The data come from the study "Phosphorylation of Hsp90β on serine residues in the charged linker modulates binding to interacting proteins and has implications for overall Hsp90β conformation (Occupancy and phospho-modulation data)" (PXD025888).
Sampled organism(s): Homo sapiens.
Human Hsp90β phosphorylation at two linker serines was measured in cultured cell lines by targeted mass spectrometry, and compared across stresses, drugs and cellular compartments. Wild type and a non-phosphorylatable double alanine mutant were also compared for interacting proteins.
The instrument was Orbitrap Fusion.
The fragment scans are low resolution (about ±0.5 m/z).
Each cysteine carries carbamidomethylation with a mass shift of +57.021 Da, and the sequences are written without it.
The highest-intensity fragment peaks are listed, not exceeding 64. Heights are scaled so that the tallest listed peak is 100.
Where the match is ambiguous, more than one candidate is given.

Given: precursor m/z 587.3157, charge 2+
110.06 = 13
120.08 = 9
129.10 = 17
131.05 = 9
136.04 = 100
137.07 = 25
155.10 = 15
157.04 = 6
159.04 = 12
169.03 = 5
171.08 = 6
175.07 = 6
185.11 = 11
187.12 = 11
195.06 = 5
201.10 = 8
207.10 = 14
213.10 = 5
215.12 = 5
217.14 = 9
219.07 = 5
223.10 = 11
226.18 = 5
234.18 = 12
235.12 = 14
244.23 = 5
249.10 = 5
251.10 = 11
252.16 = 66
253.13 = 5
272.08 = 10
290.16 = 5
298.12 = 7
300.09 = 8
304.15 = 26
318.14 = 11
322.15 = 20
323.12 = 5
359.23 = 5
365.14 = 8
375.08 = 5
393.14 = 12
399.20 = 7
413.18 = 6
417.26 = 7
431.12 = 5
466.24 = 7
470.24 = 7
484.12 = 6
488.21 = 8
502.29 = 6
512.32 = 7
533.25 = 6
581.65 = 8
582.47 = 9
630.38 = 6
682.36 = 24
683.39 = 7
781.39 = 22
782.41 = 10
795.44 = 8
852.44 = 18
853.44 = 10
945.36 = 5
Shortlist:
  ASYAVSETIPK[Label:13C(6)15N(2)], probability 99%
Mods: a heavy SILAC label on K11
Chemical formula: C46[13C]6H84N10[15N]2O18
Error: -0.0 ppm
Explained intensity: 54%
Bonds covered: 8 of 10
From protein: Xaa-Pro aminopeptidase 1 (XPNPEP1, Q9NQW7)
Species: Homo sapiens
Order not fixed by the main ion series: A1-S2, T8-I9
What each peak is: y1 (155.10) | y2 (252.16) | y4 (466.24) | y5 2+ (298.12) | y6 (682.36) | y7 (781.39) | y8 (852.44) | b2 (159.04) | b3 (322.15) | b4 (393.14) | y2-H2O (234.18) | y2-NH3 (235.12) | b3-H2O (304.15) | b4-H2O (375.08) | a2 (131.05) | a4 or y3 (365.14) | immonium Y (136.04) | y6 M+1 (683.39) | y7 M+1 (782.41) | y8 M+1 (853.44)